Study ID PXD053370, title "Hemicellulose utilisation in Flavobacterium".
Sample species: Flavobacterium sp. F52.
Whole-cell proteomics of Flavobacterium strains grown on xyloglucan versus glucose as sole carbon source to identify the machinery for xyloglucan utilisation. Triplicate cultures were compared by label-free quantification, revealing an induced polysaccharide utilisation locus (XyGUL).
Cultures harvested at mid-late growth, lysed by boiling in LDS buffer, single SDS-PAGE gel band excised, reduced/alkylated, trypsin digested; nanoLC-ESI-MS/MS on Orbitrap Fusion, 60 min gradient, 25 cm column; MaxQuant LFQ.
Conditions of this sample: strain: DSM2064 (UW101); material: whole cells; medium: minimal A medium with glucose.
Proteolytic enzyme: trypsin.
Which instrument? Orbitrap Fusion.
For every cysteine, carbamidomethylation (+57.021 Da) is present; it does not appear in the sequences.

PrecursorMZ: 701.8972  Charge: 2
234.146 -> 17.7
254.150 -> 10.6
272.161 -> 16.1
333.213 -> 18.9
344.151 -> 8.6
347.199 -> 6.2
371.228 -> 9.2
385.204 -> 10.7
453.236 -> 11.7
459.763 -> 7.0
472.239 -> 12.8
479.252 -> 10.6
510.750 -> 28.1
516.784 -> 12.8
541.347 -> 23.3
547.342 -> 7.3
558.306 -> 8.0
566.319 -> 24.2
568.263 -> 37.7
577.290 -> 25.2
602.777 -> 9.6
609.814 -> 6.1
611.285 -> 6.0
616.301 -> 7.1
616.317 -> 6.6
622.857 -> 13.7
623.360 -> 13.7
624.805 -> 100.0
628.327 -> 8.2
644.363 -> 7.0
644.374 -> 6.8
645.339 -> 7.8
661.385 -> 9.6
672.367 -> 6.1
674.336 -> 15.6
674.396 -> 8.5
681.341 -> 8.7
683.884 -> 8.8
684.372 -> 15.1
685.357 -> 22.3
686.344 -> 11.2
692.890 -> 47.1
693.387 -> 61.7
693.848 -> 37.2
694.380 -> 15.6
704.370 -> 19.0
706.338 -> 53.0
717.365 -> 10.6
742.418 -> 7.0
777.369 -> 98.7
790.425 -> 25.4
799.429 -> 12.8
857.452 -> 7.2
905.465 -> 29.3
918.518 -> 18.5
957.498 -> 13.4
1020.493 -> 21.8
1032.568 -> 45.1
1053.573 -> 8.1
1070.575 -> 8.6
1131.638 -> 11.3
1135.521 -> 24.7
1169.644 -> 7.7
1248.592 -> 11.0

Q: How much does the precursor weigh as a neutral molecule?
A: A neutral mass of 1401.780 Da follows from (m/z − 1.00728) × 2.

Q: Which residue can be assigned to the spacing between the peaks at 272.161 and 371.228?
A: The distance between the peaks is 99.067, which fits the residue mass of valine (V), 99.068.

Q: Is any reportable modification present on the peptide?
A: No.

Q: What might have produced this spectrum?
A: GTIVNKENTLVSK
Match probability: 99%

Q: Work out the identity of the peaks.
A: y2 at 234.146 | b3-H2O at 254.150 | b3 at 272.161 | y3 at 333.213 | b4 at 371.228 | y8++ at 459.763 | b9++ at 479.252 | y9++ at 516.784 | y5 at 547.342 | y10++ at 566.319 | y11++ at 622.857 | y11++ isotope at 623.360 | y6-NH3 at 644.363 | y6 at 661.385 | precursor-H2O++ at 692.890 | precursor-NH3++ at 693.387 | b7 at 742.418 | y7 at 790.425 | y8 at 918.518 | b9 at 957.498 | y9 at 1032.568 | b10-NH3 at 1053.573 | b10 at 1070.575 | y10 at 1131.638 | b11 at 1169.644

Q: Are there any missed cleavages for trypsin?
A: 1, after K6.